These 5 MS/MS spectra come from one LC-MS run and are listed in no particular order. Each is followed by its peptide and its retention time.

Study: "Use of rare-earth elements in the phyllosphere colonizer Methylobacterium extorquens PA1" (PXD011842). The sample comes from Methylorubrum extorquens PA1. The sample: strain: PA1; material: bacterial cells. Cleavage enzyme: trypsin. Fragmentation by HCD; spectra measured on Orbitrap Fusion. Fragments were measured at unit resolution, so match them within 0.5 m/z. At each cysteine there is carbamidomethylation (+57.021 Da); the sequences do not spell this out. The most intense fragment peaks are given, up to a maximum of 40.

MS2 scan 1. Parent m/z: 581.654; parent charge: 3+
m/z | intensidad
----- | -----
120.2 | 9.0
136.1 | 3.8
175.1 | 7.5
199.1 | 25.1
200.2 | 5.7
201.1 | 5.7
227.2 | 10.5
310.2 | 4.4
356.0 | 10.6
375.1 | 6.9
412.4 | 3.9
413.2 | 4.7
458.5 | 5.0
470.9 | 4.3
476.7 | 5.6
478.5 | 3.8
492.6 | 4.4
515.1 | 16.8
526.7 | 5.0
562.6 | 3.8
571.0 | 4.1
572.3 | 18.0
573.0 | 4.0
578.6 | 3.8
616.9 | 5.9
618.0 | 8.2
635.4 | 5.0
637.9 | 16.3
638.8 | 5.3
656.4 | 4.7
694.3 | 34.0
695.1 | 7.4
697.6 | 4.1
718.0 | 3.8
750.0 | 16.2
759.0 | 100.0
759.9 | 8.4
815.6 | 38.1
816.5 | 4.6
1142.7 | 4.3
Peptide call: ILELMDLVGIRDAER - 0.99
Labelled peaks: y1+ 175.1 | y3+ 375.1 | y8++ 458.5 | y9++ 515.1 | y11++ 637.9 | y12++ 694.3 | y13++ 759.0 | y14++ 815.6 | b2+ 227.2 | b3+ 356.0 | y13-H2O++ 750.0 | a2+ 199.1 | y10++ or a5+ 572.3
Recorded at 85.9 min

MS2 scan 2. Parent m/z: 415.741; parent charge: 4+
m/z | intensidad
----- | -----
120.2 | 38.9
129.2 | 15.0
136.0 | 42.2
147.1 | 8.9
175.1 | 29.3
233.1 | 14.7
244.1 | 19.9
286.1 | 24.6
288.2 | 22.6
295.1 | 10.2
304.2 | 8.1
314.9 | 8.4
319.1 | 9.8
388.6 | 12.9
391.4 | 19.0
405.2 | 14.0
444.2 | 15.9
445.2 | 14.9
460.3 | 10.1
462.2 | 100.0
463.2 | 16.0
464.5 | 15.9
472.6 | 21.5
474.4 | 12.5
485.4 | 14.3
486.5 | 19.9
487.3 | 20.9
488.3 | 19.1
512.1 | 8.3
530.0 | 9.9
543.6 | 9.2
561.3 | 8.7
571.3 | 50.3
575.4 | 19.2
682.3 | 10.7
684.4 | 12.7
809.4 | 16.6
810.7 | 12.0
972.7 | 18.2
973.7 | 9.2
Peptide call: KKDLPGGLYIIGTER - 0.99
Labelled peaks: y1+ 175.1 | y2+ 304.2 | y3+ 405.2 | y4+ 462.2 | y5+ 575.4 | y5++ 288.2 | b2++ 129.2 | b4+ 485.4 | b7+++ 233.1 | b8+ 809.4 | b9+ 972.7 | b10++ 543.6 | y2-H2O+ 286.1 | y4-H2O+ 444.2 | b2-H2O++ 120.2 | imm. Y 136.0 | y4+ isotope 463.2 | b9+ isotope 973.7
Recorded at 48.2 min

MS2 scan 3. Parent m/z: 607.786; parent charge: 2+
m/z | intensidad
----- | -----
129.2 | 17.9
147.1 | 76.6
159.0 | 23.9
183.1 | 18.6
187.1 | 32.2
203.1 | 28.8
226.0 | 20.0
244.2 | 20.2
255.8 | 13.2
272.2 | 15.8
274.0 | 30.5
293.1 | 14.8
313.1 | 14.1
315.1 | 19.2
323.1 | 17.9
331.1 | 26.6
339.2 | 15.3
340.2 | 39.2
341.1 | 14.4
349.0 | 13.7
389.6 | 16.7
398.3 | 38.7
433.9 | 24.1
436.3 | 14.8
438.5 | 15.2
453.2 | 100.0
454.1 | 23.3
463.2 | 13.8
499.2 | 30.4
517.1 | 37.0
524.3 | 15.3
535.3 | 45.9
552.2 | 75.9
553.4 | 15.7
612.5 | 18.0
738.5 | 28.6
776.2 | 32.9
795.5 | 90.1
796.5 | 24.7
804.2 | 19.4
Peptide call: NPQLVGEGASDAG - 0.99
Labelled peaks: y2+ 147.1 | y4+ 349.0 | b3+ 340.2 | b4+ 453.2 | b5+ 552.2 | b7+ 738.5 | b8+ 795.5 | y2-H2O+ 129.2 | y4-H2O+ 331.1 | b3-NH3+ 323.1 | b4-NH3+ 436.3 | b5-NH3+ 535.3 | a5+ 524.3 | b4+ isotope 454.1 | b5+ isotope 553.4 | b8+ isotope 796.5
Recorded at 40.4 min

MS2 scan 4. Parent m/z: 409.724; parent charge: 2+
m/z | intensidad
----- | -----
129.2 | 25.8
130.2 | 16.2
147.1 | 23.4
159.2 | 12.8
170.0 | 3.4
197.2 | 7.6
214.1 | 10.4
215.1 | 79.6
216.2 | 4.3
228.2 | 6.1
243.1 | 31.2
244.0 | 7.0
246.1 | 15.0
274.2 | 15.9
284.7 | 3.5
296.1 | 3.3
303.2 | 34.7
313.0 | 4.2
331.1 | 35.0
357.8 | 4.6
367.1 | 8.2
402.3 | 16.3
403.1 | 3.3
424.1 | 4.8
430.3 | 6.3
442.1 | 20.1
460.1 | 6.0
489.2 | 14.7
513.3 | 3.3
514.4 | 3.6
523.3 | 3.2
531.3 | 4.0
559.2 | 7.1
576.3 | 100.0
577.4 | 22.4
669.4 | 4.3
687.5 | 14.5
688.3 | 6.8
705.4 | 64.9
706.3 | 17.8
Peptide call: IESWGVK - 0.99
Labelled peaks: y1+ 147.1 | y2+ 246.1 | y3+ 303.2 | y4+ 489.2 | y5+ 576.3 | y6+ 705.4 | b2+ 243.1 | y1-H2O+ 129.2 | y2-H2O+ 228.2 | y5-NH3+ 559.2 | a2+ 215.1 | imm. W 159.2 | y5+ isotope 577.4 | y6+ isotope 706.3
Recorded at 33.3 min

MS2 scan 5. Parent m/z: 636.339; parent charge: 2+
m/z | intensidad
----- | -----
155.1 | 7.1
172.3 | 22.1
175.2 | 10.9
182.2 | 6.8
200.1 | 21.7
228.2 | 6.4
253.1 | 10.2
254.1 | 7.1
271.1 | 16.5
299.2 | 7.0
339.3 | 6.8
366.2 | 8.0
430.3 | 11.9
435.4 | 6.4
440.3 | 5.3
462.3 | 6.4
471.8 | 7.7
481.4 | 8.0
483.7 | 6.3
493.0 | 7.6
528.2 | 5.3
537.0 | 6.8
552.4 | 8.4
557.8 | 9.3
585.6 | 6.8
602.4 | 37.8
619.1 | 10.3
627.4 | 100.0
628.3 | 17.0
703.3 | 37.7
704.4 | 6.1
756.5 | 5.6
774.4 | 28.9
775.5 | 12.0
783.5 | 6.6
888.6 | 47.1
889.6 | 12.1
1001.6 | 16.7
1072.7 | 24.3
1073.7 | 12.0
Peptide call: QAALNATGDAIAR - 0.99
Labelled peaks: y1+ 175.2 | y4+ 430.3 | y6+ 602.4 | y7+ 703.3 | y8+ 774.4 | y9+ 888.6 | y10+ 1001.6 | y11+ 1072.7 | y11++ 537.0 | b2+ 200.1 | b3+ 271.1 | y2-H2O+ 228.2 | y8-H2O+ 756.5 | b2-H2O+ 182.2 | b3-H2O+ 253.1 | b4-H2O+ 366.2 | b5-NH3+ 481.4 | b6-NH3+ 552.4 | parent-H2O++ 627.4 | y7+ isotope 704.4 | y8+ isotope 775.5 | y9+ isotope 889.6 | y11+ isotope 1073.7
Recorded at 34.5 min